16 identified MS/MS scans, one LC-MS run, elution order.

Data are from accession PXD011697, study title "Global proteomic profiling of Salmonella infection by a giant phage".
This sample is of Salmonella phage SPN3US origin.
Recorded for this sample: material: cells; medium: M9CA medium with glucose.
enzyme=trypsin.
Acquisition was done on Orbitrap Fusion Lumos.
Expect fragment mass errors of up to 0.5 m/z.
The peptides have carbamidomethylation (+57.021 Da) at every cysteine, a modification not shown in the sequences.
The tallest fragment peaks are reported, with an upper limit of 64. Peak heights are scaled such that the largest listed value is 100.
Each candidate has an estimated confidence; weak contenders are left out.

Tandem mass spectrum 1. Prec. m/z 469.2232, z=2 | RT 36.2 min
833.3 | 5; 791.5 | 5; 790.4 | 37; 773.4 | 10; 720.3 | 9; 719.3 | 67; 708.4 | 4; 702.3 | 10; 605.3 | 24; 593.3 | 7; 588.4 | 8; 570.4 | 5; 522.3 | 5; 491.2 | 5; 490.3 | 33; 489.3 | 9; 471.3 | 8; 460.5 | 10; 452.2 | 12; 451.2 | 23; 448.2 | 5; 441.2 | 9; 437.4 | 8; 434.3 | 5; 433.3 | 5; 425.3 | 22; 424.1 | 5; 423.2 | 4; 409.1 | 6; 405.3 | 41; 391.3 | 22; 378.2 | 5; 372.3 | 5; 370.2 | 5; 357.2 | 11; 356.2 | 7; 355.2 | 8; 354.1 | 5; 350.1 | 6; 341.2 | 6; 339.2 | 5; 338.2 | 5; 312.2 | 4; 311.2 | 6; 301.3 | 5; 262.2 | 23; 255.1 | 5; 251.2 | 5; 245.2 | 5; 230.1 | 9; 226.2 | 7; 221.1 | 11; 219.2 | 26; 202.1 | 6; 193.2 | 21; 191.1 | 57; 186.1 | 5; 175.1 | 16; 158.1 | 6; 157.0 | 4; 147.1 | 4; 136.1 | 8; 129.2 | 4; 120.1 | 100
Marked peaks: y6 (719.3), a2 (191.1), y7 (790.4), y4 (490.3), b2 (219.2), y5 (605.3), y2 (262.2), y3 (391.3), y1 (175.1), parent-H2O^2+ (460.5), y7-NH3 (773.4), y6-NH3 (702.3), y6 isotope (720.3), y5-NH3 (588.4), y1-NH3 (158.1), y4 isotope (491.2), b4 (448.2), y2-NH3 (245.2), y7 isotope (791.5)
Shortlist: {"FANDVESR": "very strong, 99%"}

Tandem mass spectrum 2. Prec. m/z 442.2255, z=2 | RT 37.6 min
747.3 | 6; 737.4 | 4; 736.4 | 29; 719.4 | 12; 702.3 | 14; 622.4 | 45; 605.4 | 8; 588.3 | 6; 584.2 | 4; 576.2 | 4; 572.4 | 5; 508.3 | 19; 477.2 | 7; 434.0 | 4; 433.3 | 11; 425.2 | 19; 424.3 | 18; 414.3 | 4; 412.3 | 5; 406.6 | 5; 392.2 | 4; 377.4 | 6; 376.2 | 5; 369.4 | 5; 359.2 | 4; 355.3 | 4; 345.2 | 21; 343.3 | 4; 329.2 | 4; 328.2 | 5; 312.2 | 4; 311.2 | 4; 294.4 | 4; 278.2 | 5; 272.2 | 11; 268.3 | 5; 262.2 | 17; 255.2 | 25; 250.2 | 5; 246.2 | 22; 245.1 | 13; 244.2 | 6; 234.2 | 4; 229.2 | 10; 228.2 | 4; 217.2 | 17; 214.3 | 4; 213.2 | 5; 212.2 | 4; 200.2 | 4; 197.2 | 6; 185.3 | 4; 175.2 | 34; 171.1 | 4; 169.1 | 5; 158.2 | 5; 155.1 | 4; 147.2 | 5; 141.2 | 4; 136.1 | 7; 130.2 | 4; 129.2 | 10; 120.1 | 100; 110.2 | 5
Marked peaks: y5 (622.4), y1 (175.2), y6 (736.4), y2 (246.2), y3 (345.2), y4 (508.3), b2 (262.2), b2-NH3 (245.1), y6-NH3 (719.4), parent-H2O^2+ (433.3), y2-NH3 (229.2), y5-NH3 (605.4), immonium Y (136.1), y1-NH3 (158.2), y3-NH3 (328.2), b3 (376.2), y6 isotope (737.4), b3-NH3 (359.2), y2-H2O (228.2), a2 (234.2)
Shortlist: {"FNNYVAR": "very strong, 99%"}

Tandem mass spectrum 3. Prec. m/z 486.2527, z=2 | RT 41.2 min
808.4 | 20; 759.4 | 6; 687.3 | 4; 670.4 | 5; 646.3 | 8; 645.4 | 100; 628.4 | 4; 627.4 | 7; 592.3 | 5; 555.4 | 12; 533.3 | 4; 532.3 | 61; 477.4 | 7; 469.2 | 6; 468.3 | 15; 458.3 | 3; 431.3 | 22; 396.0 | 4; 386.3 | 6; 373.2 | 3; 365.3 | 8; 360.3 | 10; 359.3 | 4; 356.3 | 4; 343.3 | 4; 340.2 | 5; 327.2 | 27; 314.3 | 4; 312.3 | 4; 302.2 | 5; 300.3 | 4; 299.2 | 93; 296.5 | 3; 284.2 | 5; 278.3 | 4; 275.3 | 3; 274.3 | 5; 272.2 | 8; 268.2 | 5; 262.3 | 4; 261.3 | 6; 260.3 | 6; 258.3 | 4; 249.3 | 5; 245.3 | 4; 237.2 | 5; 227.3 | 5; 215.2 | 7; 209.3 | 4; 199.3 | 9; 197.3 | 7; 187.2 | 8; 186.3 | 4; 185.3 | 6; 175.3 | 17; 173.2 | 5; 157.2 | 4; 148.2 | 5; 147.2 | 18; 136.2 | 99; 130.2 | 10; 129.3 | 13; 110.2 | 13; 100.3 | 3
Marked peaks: y6 (645.4), a2 (299.2), y5 (532.3), b2 (327.2), y4 (431.3), y7 (808.4), y1 (175.3), y3 (360.3), y2-NH3 (272.2), y6 isotope (646.3), y6-H2O (627.4), y3-NH3 (343.3), y1-H2O (157.2), y5 isotope (533.3)
Shortlist: {"YYLTAANR": "very strong, 99%"}

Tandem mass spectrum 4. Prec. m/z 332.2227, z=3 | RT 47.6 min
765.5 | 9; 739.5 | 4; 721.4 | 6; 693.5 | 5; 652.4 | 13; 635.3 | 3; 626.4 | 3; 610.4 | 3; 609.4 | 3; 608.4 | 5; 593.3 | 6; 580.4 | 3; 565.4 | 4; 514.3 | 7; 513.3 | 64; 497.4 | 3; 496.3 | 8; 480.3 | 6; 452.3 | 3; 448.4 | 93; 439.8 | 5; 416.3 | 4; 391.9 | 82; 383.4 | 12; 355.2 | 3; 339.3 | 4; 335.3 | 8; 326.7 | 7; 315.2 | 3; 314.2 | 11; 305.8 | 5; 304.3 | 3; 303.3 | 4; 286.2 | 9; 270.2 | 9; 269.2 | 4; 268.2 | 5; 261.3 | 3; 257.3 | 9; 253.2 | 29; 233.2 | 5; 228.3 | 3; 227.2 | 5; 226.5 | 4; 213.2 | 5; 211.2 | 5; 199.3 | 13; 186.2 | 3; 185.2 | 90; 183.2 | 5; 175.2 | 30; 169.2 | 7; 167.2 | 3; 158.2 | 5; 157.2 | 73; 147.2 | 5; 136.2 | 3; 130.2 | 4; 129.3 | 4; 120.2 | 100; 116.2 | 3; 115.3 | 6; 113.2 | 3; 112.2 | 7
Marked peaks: y7^2+ (448.4), a2 (185.2), y6^2+ (391.9), y1-H2O (157.2), y4 (513.3), y1 (175.2), y5-NH3 (652.4), y6-NH3 (765.5), y4^2+ (257.3), y2-NH3 (286.2), y4 isotope (514.3), b2 (213.2), y2 (303.3), y3 (416.3)
Shortlist: {"VLLRPLQR": "very strong, 99%"}

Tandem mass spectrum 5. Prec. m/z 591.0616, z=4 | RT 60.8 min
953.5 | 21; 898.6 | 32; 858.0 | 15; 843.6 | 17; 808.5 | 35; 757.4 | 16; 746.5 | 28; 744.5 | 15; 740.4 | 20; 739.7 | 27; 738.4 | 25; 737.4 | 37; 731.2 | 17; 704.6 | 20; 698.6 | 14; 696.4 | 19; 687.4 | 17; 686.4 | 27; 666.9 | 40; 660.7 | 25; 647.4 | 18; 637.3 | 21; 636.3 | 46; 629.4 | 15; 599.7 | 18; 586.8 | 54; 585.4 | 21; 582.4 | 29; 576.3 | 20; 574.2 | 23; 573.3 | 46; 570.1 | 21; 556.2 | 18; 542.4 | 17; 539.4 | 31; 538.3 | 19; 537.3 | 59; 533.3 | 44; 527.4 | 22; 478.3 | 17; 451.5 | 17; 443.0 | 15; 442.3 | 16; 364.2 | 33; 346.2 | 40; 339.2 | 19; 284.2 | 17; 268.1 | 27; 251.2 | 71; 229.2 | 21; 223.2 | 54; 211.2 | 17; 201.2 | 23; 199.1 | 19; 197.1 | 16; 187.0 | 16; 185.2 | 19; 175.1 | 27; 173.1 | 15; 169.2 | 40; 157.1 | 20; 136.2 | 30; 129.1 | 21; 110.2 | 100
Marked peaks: immonium H (110.2), b2 (251.2), y5 (537.3), parent-H2O^4+ (586.8), a2 (223.2), y6 (636.3), y18^3+ (666.9), b3-H2O (346.2), y7 (737.4), y14^2+ (808.5), b3 (364.2), y14^3+ (539.4), immonium Y (136.2), b7 (746.5), y1 (175.1), y6 isotope (637.3), y1-H2O (157.1), y5 isotope (538.3), b6 (647.4), b8^2+ (442.3), y15^2+ (858.0), b13^2+ (744.5), b6-H2O (629.4)
Shortlist: {"HLLPSVVHYQQQGHTVGYAAR": "very strong, 99%"}

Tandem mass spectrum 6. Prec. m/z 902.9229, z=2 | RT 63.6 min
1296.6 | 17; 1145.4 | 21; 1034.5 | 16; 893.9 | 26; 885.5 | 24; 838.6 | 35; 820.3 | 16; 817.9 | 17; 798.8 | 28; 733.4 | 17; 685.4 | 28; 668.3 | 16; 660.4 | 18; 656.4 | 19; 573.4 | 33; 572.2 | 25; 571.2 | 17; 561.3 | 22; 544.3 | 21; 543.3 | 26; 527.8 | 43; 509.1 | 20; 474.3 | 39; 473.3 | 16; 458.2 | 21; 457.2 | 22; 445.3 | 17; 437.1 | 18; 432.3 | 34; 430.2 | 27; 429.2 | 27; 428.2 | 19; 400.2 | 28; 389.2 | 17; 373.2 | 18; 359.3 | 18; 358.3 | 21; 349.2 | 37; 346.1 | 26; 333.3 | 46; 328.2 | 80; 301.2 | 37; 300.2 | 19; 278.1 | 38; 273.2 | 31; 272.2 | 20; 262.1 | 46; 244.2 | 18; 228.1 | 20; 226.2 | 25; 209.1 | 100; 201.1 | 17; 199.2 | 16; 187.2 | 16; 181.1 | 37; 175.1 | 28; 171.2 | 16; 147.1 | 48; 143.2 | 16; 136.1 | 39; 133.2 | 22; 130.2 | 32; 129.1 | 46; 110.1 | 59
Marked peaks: b2 (209.1), b3-H2O (328.2), y1 (147.1), y2 (262.1), y1-H2O (129.1), y3 (333.3), immonium Y (136.1), a2 (181.1), y4 (432.3), b9^2+ (573.4), y13^2+ (798.8), parent-H2O^2+ (893.9), y5-H2O (543.3), b3 (346.1), y5 (561.3), b9 (1145.4), b5 (656.4), y6 (660.4), y2-H2O (244.2), y11 (1296.6), y9 (1034.5), y7 (820.3)
Shortlist: {"HAHYFDTLCVEVADK": "very strong, 99%"}

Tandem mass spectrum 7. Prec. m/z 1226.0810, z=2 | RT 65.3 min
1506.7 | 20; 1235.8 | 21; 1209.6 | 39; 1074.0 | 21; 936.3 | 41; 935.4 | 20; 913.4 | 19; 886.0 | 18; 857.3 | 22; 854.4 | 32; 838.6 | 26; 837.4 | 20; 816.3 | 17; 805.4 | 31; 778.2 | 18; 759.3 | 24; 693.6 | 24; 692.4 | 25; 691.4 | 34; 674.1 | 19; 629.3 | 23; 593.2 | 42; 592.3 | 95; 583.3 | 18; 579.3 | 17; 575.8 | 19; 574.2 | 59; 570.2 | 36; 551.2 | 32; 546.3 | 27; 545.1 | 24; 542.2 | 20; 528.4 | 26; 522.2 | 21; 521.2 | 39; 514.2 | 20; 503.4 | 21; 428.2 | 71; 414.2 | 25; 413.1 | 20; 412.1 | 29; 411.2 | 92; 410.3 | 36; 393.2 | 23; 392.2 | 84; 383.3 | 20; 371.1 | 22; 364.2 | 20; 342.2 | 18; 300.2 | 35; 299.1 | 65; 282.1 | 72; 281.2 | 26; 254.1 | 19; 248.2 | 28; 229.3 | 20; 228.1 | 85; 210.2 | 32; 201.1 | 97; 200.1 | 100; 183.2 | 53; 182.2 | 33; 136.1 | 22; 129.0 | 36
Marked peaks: a2 (200.1), y6 (592.3), b4-NH3 (411.2), b2 (228.1), y4 (392.2), b3-NH3 (282.1), b4 (428.2), b3 (299.1), b5-NH3 (574.2), y6 isotope (593.2), y5 (521.2), y1-H2O (129.0), y7 (691.4), b4-NH3 isotope (412.1), y2 (248.2), b3-H2O (281.2), b7-H2O (759.3), y4 isotope (393.2), immonium Y (136.1), y9 (935.4), b8-H2O (816.3)
Shortlist: {"QVAEYADGIGPDYHMLVAEGSTK": "strong, 90%"}

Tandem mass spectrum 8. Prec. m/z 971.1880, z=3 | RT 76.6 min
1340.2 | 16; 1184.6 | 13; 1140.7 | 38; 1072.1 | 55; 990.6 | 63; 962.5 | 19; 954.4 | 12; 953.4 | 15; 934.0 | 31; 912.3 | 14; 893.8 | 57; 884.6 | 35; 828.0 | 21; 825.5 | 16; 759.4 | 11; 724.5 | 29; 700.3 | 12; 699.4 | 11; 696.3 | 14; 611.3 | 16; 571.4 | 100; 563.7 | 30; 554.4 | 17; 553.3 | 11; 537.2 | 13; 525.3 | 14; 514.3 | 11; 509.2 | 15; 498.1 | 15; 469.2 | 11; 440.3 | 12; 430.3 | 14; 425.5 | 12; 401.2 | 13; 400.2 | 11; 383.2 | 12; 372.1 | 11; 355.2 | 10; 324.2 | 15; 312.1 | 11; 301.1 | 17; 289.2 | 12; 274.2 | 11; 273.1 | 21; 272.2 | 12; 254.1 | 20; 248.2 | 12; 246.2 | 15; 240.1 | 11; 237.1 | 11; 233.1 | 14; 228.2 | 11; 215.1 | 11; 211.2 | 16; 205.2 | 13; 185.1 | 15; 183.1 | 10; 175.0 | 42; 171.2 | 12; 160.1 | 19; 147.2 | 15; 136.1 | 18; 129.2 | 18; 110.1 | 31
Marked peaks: y19^2+ (990.6), b17^2+ (893.8), y20^2+ (1072.1), y1 (175.0), y21^2+ (1140.7), y17^2+ (884.6), immonium H (110.1), y18^2+ (934.0), y10^2+ or b10-H2O^2+ (563.7), y16^2+ (828.0), b18-H2O^2+ (962.5), immonium Y (136.1), y25^2+ (1340.2), b2 (233.1), a2 (205.2), b3-H2O (312.1), b2-H2O (215.1)
Shortlist: {"MTPSSQHYLVITALGADRPGIVNTITR": "strong, 90%"}

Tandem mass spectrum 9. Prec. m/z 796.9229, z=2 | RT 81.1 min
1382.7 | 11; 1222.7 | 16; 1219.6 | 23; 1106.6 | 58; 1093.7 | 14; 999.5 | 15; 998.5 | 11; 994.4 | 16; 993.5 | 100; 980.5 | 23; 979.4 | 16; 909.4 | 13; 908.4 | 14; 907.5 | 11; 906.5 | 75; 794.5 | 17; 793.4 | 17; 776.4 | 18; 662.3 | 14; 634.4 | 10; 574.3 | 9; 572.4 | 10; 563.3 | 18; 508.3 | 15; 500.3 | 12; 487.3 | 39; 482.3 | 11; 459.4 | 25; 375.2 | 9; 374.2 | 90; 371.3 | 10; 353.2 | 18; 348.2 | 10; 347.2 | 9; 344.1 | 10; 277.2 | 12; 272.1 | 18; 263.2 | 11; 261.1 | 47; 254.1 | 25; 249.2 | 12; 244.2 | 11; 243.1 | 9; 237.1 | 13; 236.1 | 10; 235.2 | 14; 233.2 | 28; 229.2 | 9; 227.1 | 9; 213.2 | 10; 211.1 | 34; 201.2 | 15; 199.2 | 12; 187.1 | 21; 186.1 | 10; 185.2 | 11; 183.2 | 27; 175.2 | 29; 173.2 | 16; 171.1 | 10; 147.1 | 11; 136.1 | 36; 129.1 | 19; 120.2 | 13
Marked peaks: y8 (993.5), b3 (374.2), y7 (906.5), y9 (1106.6), b4 (487.3), immonium Y (136.1), b2 (211.1), y1 (175.2), a2 (183.2), a4 (459.4), y10 (1219.6), y8 isotope (994.4), immonium F (120.2), y11 (1382.7), y7 isotope (907.5), a5 (572.4), b3 isotope (375.2)
Shortlist: {"LPYLLSPTEQFER": "very strong, 99%"}

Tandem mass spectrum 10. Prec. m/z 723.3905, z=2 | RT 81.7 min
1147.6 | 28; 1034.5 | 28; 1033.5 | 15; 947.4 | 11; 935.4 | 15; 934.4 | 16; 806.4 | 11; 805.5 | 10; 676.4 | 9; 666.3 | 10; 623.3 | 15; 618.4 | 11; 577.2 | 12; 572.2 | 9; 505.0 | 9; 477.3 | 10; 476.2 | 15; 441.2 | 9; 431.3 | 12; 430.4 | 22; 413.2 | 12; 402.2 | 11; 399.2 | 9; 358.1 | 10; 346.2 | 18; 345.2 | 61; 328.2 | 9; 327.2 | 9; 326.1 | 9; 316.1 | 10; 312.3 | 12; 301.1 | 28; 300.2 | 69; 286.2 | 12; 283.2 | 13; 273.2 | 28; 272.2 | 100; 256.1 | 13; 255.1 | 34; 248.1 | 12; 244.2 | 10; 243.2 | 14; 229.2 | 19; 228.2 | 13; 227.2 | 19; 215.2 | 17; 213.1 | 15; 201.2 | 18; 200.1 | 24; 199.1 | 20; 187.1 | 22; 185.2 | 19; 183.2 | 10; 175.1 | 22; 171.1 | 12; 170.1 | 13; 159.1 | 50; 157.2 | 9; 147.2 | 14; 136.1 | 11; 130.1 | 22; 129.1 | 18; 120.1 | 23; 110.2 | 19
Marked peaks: a2 (272.2), b2 (300.2), y3 (345.2), y1-NH3 (130.1), y1-H2O (129.1), y8 (934.4), b5-H2O (623.3), y9 (1033.5), y4 (476.2), y1 (147.2), b3 (413.2), y2 (248.1), y5 (577.2), y7 (805.5), y6 (676.4)
Shortlist: {"WLIVEEVTMPTK": "very strong, 99%"}

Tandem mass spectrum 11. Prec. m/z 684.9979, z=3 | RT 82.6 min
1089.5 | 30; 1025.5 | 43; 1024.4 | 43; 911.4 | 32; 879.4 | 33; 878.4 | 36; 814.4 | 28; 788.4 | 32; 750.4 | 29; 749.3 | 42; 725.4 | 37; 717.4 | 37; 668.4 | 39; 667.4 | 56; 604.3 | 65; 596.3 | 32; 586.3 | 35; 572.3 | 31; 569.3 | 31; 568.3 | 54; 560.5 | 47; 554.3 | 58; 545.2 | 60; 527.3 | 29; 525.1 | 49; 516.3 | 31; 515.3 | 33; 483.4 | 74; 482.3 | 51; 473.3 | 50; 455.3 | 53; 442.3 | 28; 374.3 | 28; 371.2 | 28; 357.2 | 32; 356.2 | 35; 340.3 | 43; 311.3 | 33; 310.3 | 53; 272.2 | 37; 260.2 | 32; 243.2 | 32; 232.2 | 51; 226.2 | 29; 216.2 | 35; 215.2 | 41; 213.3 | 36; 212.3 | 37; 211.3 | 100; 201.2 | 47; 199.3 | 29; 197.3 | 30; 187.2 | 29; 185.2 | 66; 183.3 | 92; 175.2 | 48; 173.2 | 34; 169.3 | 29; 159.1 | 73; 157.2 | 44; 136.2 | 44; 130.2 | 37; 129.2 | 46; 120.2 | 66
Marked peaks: b9^2+ (483.4), y10^2+ or b5-H2O (545.2), a2 (232.2), y1 (175.2), y7 (749.3), y8 (878.4), b2 (260.2)
Shortlist: {"CVDTSMGLTPLEGLVM(+15.99)GTR": "strong, 90%"}

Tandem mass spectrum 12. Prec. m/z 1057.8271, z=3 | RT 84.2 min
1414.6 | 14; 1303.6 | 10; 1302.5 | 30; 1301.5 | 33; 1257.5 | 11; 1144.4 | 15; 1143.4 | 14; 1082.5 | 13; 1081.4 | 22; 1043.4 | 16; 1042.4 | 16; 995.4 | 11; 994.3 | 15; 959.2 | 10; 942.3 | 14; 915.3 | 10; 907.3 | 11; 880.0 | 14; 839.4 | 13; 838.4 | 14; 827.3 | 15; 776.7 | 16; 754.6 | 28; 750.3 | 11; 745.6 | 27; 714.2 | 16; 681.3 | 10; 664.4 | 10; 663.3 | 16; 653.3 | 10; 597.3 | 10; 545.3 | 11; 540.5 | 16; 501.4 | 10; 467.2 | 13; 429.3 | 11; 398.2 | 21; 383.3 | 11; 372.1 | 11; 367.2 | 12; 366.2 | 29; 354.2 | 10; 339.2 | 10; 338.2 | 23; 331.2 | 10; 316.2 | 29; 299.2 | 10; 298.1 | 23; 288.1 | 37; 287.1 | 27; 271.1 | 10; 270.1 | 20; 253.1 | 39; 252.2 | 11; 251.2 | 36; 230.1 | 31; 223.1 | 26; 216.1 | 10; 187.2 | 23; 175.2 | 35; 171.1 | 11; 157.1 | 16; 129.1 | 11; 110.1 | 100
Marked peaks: immonium H (110.1), a2 (288.1), y1 (175.2), y12 (1301.5), y12 isotope (1302.5), b2 (316.2), b12^2+ (754.6), y2-NH3 (287.1), b2-H2O (298.1), y10 (1081.4), y1-H2O (157.1), b5-H2O (663.3), y14^2+ (776.7), y9 (994.3), y13 (1414.6), y10 isotope (1082.5), b3 (429.3), b6-H2O (750.3), y8 (907.3), y4 (545.3), y9 isotope (995.4), b5 (681.3), a5 (653.3), y17^2+ (959.2), y24^3+ (915.3)
Shortlist: {"EWLHDSQMDLHDIHIGYSSGAFSLQER": "very strong, 99%"}

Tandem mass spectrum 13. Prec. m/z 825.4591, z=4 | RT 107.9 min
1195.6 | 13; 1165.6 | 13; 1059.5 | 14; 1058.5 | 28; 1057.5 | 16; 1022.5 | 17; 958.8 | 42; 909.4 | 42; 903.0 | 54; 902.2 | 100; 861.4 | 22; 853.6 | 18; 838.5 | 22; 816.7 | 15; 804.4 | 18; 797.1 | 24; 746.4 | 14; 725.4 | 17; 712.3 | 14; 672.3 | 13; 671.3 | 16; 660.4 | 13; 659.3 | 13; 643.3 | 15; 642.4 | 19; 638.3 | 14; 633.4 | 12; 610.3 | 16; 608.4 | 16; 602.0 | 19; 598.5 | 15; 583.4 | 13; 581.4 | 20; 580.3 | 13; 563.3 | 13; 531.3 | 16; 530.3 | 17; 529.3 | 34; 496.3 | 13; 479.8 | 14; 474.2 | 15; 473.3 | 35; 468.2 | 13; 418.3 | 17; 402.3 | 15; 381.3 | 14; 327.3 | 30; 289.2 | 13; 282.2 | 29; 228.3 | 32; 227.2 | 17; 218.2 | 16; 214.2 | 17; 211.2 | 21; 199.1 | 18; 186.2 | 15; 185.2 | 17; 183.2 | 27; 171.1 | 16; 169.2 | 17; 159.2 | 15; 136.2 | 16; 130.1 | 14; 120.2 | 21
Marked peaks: y17^2+ (902.2), y18^2+ (958.8), y5 (529.3), y10 (1058.5), y15^2+ (797.1), b10 (861.4), y6 (642.4), y17^3+ (602.0), b9 (804.4), y16^2+ (853.6), b5 (418.3), y2 (218.2), b12 (1057.5), b2-H2O (171.1), y11^2+ (598.5), y10 isotope (1059.5), y1-NH3 (130.1), y11 (1195.6)
Shortlist: {"MGSAALTATGPVLNVLPLAVNLHATEDLPTLAK": "very strong, 99%"}

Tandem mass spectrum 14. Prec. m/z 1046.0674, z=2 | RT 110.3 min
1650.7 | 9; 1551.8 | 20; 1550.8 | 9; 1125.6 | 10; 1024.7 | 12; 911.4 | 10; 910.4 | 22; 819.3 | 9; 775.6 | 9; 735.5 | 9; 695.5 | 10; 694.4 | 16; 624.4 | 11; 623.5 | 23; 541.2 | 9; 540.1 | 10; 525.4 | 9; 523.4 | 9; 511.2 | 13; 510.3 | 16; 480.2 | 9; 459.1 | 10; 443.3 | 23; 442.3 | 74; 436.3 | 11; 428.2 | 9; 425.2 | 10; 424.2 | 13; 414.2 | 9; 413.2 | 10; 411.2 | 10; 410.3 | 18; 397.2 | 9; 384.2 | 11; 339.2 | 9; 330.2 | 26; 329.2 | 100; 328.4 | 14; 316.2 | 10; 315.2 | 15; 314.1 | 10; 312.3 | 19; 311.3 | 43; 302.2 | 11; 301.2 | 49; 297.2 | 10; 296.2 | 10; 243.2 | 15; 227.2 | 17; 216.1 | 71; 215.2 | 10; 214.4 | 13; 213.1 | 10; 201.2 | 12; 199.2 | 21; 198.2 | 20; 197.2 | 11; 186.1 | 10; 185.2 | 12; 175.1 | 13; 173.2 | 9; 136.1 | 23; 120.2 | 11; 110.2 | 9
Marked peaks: b3 (329.2), b4 (442.3), b2 (216.1), a3 (301.2), b3-H2O (311.3), b4 isotope (443.3), y5 (623.5), y8 (910.4), b2-NH3 (199.2), b2-H2O (198.2), y6 (694.4), y4 (510.3), b4-H2O (424.2), y5 isotope (624.4), immonium F (120.2), y8 isotope (911.4), y14 (1550.8), b5-H2O (523.4), b7-H2O (735.5)
Shortlist: {"NTLIVPDTLTLSEALESFK": "strong, 90%"}

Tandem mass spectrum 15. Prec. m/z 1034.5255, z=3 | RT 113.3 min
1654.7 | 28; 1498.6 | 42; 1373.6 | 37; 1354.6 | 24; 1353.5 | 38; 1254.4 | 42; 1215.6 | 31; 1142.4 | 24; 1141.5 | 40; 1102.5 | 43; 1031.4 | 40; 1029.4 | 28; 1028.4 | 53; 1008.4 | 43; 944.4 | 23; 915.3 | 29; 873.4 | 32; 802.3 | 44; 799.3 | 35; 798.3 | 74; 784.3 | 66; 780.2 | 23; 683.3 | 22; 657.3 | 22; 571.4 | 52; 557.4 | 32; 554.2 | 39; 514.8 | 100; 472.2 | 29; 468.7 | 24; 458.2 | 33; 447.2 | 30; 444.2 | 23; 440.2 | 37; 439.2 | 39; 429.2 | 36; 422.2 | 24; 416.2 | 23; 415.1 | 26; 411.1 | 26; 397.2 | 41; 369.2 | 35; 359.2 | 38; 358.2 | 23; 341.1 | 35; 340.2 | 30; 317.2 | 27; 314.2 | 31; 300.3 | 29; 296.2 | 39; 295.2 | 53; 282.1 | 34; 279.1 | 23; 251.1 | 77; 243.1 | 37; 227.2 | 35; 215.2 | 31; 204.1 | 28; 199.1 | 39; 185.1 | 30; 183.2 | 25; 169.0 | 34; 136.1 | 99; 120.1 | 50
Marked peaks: b9^2+ (514.8), immonium Y (136.1), b7 (784.3), b9 (1028.4), y2 (295.2), b10^2+ (571.4), immonium F (120.1), b11 or b23^2+ (1254.4), b10 (1141.5), a2 (199.1), b12 (1353.5), b2 (227.2), b4 (369.2), b4^2+ (185.1), b9 isotope (1029.4), b10 isotope (1142.4), b12 isotope (1354.6)
Shortlist: {"ILAAYHDPM(+15.99)LLVPGANVDEDPLFAIDYI": "strong, 90%"}

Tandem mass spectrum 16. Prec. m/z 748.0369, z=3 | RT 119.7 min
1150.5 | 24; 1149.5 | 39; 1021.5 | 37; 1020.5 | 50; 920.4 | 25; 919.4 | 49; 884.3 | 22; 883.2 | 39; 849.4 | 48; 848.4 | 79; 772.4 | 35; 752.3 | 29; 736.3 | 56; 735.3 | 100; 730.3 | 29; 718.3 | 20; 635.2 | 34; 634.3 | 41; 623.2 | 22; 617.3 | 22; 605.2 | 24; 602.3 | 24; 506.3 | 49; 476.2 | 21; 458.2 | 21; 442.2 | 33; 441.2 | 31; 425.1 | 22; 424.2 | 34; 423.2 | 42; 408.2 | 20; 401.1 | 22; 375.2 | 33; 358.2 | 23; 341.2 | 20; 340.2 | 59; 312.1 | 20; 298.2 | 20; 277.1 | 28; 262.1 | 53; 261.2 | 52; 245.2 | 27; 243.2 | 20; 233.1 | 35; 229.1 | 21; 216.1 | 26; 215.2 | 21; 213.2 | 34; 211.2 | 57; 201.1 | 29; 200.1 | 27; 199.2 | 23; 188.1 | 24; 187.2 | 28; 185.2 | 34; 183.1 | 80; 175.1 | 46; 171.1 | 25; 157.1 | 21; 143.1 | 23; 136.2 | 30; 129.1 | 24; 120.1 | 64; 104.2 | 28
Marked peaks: y6 (735.3), y7 (848.4), immonium F (120.1), y2 (262.1), b2 (261.2), y9 (1020.5), y4 (506.3), y8 (919.4), y7 isotope (849.4), y1 (175.1), y5 (634.3), b8 (883.2), y10 (1149.5), y9 isotope (1021.5), a2 (233.1), y3 (375.2), y8 isotope (920.4), b6-H2O (605.2), y10 isotope (1150.5), y3-NH3 (358.2), b8 isotope (884.3), b6 (623.2), y5-NH3 (617.3), y1-H2O (157.1), b7-H2O or y6-NH3 (718.3), b3 (408.2), b6^2+ (312.1)
Shortlist: {"MEFSAGLM(+15.99)PLETALTQMLSR": "very strong, 98%"}